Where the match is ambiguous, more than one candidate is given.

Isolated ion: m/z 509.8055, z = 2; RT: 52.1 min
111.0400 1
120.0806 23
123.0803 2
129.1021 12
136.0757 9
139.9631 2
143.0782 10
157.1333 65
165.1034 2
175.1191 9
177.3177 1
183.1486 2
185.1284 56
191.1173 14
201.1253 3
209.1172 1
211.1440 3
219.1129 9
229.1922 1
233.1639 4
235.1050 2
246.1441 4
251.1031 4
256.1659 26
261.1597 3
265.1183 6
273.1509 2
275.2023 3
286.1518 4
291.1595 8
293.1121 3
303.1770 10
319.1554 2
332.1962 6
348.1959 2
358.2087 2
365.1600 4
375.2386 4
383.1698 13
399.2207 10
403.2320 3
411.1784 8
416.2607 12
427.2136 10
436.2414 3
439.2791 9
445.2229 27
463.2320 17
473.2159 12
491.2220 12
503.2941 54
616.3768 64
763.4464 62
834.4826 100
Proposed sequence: ALAFLSLGAR
Probability: 0.99
Mods: none
Monoisotopic mass: 1017.5971 Da
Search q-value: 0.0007
Assignments: y1 at 175.1191, y3 at 303.1770, y4 at 416.2607, y5 at 503.2941, y6 at 616.3768, y7 at 763.4464, y8 at 834.4826, b2 at 185.1284, b3 at 256.1659, b4 at 403.2320, y3-NH3 at 286.1518, a2 at 157.1333, a4 at 375.2386, int AF-CO at 191.1173, int LS at 201.1253, int AF at 219.1129, int FL-CO at 233.1639, int FL at 261.1597, int LAF at 332.1962, imm F at 120.0806

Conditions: Proteins were proteolysed with trypsin.